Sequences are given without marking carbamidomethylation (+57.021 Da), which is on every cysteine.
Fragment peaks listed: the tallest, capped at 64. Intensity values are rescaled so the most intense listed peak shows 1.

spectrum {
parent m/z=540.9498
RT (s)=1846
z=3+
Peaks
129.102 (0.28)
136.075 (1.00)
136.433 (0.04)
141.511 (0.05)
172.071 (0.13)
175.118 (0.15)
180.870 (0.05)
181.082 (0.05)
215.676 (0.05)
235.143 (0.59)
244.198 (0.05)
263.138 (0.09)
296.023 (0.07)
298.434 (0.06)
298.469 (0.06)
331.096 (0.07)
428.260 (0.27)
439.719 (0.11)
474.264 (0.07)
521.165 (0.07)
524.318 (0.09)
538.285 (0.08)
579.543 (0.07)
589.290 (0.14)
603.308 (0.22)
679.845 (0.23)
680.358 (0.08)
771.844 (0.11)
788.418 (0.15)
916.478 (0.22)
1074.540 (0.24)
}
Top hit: YVGNLGTGAGKGELER 0.90
Molecular formula: C69H113N21O24 | Monoisotopic mass: 1619.8267 Da | Cleavages seen: 7 of 15 | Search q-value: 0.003 | Taxon: Mus musculus | Measured neutral mass: 1619.828 Da | Peptide ends: one end was not made by the enzyme
Fragment matches:
136.075 → immonium Y
235.143 → a2
1074.540 → y11
679.845 → y14^2
916.478 → y9
603.308 → y5
175.118 → y1
788.418 → y7
172.071 → int(GN)
263.138 → b2
538.285 → b12^2

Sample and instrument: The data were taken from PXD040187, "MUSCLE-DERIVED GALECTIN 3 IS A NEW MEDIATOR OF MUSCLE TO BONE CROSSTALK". Sampled organism(s): Mus musculus. For digestion, trypsin was used. Mass spectrometer: Q Exactive.